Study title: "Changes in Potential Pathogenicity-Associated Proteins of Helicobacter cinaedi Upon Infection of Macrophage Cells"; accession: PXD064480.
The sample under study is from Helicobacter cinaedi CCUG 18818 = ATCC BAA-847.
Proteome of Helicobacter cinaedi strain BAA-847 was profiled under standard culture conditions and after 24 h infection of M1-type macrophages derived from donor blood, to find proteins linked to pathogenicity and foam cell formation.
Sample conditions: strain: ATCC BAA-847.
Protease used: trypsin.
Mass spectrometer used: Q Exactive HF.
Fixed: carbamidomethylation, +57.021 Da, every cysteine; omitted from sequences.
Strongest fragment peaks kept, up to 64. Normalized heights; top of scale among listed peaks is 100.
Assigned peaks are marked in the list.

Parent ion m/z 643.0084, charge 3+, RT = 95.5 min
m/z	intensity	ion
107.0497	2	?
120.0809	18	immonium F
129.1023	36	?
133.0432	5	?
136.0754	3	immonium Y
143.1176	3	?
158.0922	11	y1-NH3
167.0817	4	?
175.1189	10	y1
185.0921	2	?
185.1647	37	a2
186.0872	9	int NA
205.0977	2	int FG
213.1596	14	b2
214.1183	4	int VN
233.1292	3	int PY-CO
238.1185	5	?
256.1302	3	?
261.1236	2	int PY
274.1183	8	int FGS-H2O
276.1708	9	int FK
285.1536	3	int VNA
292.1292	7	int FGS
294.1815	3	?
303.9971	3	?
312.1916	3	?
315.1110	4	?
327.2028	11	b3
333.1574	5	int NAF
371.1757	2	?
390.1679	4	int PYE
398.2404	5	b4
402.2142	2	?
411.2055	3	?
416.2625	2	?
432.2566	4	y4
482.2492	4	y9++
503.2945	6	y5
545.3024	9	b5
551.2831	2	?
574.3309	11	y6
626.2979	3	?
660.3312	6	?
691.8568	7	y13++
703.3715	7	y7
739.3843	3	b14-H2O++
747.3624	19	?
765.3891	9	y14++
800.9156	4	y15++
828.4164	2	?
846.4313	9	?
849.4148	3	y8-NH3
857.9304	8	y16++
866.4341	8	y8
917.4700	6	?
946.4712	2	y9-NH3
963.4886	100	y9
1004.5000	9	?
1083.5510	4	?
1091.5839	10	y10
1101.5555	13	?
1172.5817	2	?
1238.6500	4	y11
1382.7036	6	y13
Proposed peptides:
- LVNAFGSFKPYEAAASVR (prob. 0.99)
Modified residues: none; Monoisotopic mass: 1925.9999 Da; Precursor error: +1.8 ppm; Explained intensity: 70%; Cleavages seen: 13 of 17; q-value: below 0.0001; Protein's organism: Helicobacter cinaedi; Precursor neutral mass: 1926.003 Da
Likely co-fragmented peptide: ATCPLTLAPSAVSDEQLR (3+, m/z 643.66): y3 416.26 | y5 660.33 | y6 747.36 | y7 846.43 | y8 917.47 | y9 1004.50 | b11 1083.55 | y10 1101.56